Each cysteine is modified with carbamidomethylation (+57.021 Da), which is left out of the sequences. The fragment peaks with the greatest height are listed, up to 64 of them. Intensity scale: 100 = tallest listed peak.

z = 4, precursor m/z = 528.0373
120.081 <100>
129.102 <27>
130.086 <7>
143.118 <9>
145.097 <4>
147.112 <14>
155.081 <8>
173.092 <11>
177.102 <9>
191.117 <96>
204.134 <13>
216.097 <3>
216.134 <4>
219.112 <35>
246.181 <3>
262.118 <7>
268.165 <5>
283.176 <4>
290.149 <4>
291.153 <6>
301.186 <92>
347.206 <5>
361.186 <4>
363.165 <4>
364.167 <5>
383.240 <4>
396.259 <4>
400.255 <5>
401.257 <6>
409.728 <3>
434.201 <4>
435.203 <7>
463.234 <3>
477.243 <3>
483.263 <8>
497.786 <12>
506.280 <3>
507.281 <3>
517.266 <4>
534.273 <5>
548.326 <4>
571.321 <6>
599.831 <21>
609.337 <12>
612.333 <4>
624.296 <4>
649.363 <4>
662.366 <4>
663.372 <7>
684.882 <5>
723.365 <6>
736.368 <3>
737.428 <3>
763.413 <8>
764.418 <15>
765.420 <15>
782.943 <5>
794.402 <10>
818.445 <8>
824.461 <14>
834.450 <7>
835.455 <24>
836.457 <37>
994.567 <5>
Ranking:
1. EATDKPVAVGFGISKPEHVK	0.99
PTMs: none
Molecular formula: C95H153N25O29
Precursor mass error: -3.1 ppm
Explained intensity: 37%
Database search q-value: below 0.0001
Residues whose order the peaks leave open: E1-K5, P6-V7, G12-I13, P16-E17
Ion assignments: 120.08 -> F immonium, 129.10 -> y1-H2O, 130.09 -> y1-NH3, 147.11 -> y1, 173.09 -> a2, 246.18 -> y2, 262.12 -> int GFG, 268.17 -> int PVA, 361.19 -> int VGFG, 383.24 -> y3, 396.26 -> int KPVA, 497.79 -> y9++, 571.32 -> y10++, 599.83 -> y11++, 609.34 -> y5, 624.30 -> b6-H2O, 649.36 -> y12++, 684.88 -> y13++, 723.37 -> b7-H2O, 737.43 -> y6, 782.94 -> y15++, 794.40 -> b8-H2O, 824.46 -> y7, 994.57 -> y9

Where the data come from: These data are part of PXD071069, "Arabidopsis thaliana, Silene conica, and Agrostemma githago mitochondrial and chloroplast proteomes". The study asks how loss of mitochondrial tRNA and ribosomal protein genes has reshaped the mitochondrial translation machinery, by comparing proteomes of purified mitochondria, purified chloroplasts and total leaf tissue across flowering plants with different mitochondrial gene content. Two biological replicates were taken per species and sample type. This subset holds the Arabidopsis thaliana purified chloroplast replicates. Percoll-gradient chloroplasts from rosette leaves; lysis with PreOmics iST buffer, S-trap trypsin digestion; nanoLC (EASY-nLC 1200, Aurora 25 cm C18, 160 min gradient) on Q Exactive HF, positive ESI, data-dependent top-12 MS/MS; label-free quantification. Sample conditions: organism: Arabidopsis thaliana; strain: Col-0; material: purified chloroplasts from rosette leaves; time: about 9 weeks after sowing; medium: potting mix, short day (10 h light); extract: PreOmics iST lysis, S-trap tryptic digest. Enzyme used for proteolysis: trypsin. Spectra were recorded on Q Exactive HF using HCD fragmentation.